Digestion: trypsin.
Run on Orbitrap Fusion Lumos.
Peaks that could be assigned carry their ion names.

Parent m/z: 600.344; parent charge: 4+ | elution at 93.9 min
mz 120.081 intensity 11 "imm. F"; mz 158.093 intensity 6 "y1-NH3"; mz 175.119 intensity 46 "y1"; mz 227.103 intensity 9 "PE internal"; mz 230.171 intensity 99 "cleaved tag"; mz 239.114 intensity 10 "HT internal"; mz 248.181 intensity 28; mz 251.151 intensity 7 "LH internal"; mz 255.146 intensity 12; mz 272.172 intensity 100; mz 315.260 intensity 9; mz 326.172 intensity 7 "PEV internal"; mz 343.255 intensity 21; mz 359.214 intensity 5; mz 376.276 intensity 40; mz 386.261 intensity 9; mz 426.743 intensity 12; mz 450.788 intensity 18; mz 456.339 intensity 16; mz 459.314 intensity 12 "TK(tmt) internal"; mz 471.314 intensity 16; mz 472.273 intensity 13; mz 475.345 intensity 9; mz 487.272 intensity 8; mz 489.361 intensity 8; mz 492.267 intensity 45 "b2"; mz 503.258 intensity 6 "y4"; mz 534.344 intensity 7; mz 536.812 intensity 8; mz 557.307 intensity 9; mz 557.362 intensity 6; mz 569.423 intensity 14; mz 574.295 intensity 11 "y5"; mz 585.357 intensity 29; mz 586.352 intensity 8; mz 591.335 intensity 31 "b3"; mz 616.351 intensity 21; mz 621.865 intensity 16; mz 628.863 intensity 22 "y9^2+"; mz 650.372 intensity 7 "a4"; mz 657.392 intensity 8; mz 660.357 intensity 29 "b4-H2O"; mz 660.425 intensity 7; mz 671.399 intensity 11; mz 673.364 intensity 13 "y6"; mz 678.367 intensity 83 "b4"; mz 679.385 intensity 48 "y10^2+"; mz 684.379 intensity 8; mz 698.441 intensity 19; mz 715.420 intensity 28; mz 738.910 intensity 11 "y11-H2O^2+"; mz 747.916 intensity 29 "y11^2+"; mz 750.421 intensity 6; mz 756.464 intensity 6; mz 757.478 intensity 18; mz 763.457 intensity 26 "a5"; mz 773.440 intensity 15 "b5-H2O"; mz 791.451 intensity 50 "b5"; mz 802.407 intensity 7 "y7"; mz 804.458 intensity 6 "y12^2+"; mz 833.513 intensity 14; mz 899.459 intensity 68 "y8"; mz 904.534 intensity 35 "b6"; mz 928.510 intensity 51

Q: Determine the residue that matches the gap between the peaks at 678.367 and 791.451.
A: The interval measures 113.084 and matches leucine or isoleucine (L/I), residue mass 113.084.

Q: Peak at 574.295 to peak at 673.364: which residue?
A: A residue mass of 99.068, that of valine (V), matches the observed gap of 99.069.

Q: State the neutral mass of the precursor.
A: By the relation M = (m/z − 1.00728) × 4, M is 2397.347 Da.

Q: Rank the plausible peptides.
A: (tmt)-FDVSLLHTK(tmt)PEVAAQER [0.99]

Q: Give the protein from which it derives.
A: Advillin (Avil, O88398), residues 372 to 388.

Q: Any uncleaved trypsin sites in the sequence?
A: None were missed.

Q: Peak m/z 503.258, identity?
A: Ion y4 is the peak at m/z 503.258: the last 4 residues (AQER), charge 1+.